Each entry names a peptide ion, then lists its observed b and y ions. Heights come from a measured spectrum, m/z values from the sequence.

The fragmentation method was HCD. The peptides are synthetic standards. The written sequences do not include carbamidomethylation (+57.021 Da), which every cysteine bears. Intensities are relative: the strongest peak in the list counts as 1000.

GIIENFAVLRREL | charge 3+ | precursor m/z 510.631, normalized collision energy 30
171.1128[70] <b2>
284.1969[20] <b3>
502.3060[30] <y8^2>
559.3275[270] <y9^2>
623.8488[690] <y10^2>
680.3908[1000] <y11^2>

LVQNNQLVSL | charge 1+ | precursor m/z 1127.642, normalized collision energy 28
213.1598[64] <b2>
219.1339[21] <y2>
341.2183[223] <b3>
455.2613[277] <b4>
559.3450[53] <y5>
569.3042[660] <b5>
673.3879[32] <y6>
697.3628[1000] <b6>
787.4308[21] <y7>
810.4468[819] <b7>
909.5153[415] <b8>
915.4894[74] <y8>
996.5472[85] <b9>

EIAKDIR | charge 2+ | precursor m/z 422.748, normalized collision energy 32
175.1190[130] <y1>
243.1339[50] <b2>
266.1661[50] <y4^2>
288.2030[1000] <y2>
301.6847[150] <y5^2>
358.2267[70] <y6^2>
403.2299[260] <y3>
531.3250[190] <y4>
557.2930[80] <b5>
602.3621[750] <y5>
715.4461[40] <y6>

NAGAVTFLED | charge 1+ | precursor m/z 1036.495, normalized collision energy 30
186.0873[280] <b2>
243.1088[490] <b3>
263.0874[70] <y2>
314.1459[1000] <b4>
376.1714[130] <y3>
413.2143[230] <b5>
514.2620[170] <b6>
624.2875[50] <y5>
661.3304[90] <b7>
774.4145[80] <b8>

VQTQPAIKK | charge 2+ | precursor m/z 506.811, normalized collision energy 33
147.1128[240] <y1>
228.1343[560] <b2>
275.2078[270] <y2>
329.1819[80] <b3>
457.2769[110] <y8^2>
556.3817[850] <y5>
684.4403[90] <y6>
785.4880[1000] <y7>
913.5466[90] <y8>

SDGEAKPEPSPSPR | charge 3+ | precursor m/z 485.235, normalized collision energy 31
175.1190[40] <y1>
203.0663[430] <b2>
228.6319[240] <y4^2>
260.0877[80] <b3>
272.1717[70] <y2>
320.6743[180] <y6^2>
359.2037[90] <y3>
389.1303[40] <b4>
407.6825[10] <b8^2>
433.7220[130] <y8^2>
456.2565[1000] <y4>
460.1674[40] <b5>
497.7694[130] <y9^2>
533.2880[130] <y10^2>
543.2885[210] <y5>
588.2624[10] <b6>
597.8093[60] <y11^2>
626.3200[620] <y12^2>
640.3413[470] <y6>
683.8335[180] <y13^2>
769.3839[40] <y7>
814.3577[140] <b8>
866.4366[810] <y8>
998.4425[20] <b10>

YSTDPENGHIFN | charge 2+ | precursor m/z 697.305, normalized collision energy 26
133.0608[80] <y1>
251.1026[380] <b2>
280.1292[160] <y2>
352.1503[20] <b3>
393.2133[20] <y3>
464.2196[420] <y8^2>
467.1772[310] <b4>
501.2016[30] <b9^2>
521.7331[50] <y9^2>
530.2722[30] <y4>
557.7437[50] <b10^2>
572.2569[40] <y10^2>
587.2936[70] <y5>
615.7729[40] <y11^2>
631.2778[60] <b11^2>
693.2726[20] <b6>
701.3365[80] <y6>
830.3792[40] <y7>
927.4319[1000] <y8>
1001.3959[70] <b9>
1042.4589[210] <y9>
1114.4800[90] <b10>
1143.5065[240] <y10>
1230.5386[140] <y11>
1261.5483[40] <b11>

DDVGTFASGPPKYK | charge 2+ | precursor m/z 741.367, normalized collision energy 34
147.1128[240] <y1>
231.0612[990] <b2>
310.1761[380] <y2>
330.1296[400] <b3>
387.1510[340] <b4>
388.7187[30] <y7^2>
424.2372[40] <y8^2>
438.2711[110] <y3>
488.1987[230] <b5>
497.7715[90] <y9^2>
535.3239[300] <y4>
548.2953[70] <y10^2>
576.8060[180] <y11^2>
626.3402[140] <y12^2>
632.3766[880] <y5>
635.2672[50] <b6>
683.8537[30] <y13^2>
689.3981[670] <y6>
706.3043[40] <b7>
776.4301[1000] <y7>
847.4672[920] <y8>
850.3577[10] <b9>
994.5356[650] <y9>
1095.5834[220] <y10>
1152.6047[620] <y11>
1251.6732[30] <y12>

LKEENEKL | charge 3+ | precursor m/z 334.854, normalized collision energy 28
132.1019[740] <y1>
242.1863[340] <b2>
260.1969[1000] <y2>
371.2289[1000] <b3>
372.1821[80] <b6^2>
389.2395[440] <y3>
436.2296[240] <b7^2>
445.2349[940] <y7^2>
500.2715[180] <b4>
503.2824[220] <y4>
743.3570[260] <b6>
761.3676[440] <y6>

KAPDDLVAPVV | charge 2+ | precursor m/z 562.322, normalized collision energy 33
118.0863[220] <y1>
200.1394[20] <b2>
217.1547[80] <y2>
314.2074[620] <y3>
320.6687[10] <b6^2>
370.2029[150] <b7^2>
385.2445[130] <y4>
405.7214[220] <b8^2>
412.2191[10] <b4>
454.2478[90] <b9^2>
527.2460[40] <b5>
640.3301[180] <b6>
739.3985[290] <b7>
810.4356[1000] <b8>
907.4883[20] <b9>
1006.5568[130] <b10>

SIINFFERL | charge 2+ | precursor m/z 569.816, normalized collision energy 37
201.1234[370] <b2>
288.2030[120] <y2>
314.2074[30] <b3>
356.1949[10] <y5^2>
417.2456[80] <y3>
564.3140[250] <y4>
711.3824[350] <y5>
825.4254[1000] <y6>
938.5094[620] <y7>

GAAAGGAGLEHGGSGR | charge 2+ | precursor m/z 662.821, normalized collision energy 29
129.0659[100] <b2>
200.1030[580] <b3>
232.1404[100] <y2>
271.1401[190] <b4>
319.1725[80] <y3>
376.1939[160] <y4>
385.1830[140] <b6>
433.2154[380] <y5>
435.2148[120] <y9^2>
456.2201[110] <b7>
499.2441[390] <y11^2>
527.7549[760] <y12^2>
563.2734[980] <y13^2>
570.2743[530] <y6>
598.7920[810] <y14^2>
626.3256[100] <b9>
699.3169[290] <y7>
755.3682[120] <b10>
812.4009[210] <y8>
869.4224[760] <y9>
892.4272[150] <b11>
940.4595[270] <y10>
997.4810[370] <y11>
1054.5024[1000] <y12>
1125.5396[210] <y13>

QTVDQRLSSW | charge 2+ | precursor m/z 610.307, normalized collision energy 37
205.0972[820] <y1>
230.1135[170] <b2>
292.1292[470] <y2>
329.1819[20] <b3>
379.1612[30] <y3>
444.2089[30] <b4>
464.7460[20] <b8^2>
492.2453[20] <y4>
508.2620[230] <b9^2>
648.3464[190] <y5>
728.3686[50] <b6>
776.4050[1000] <y6>
841.4526[10] <b7>
891.4319[560] <y7>
928.4847[20] <b8>
990.5003[440] <y8>
1015.5167[20] <b9>
1091.5480[150] <y9>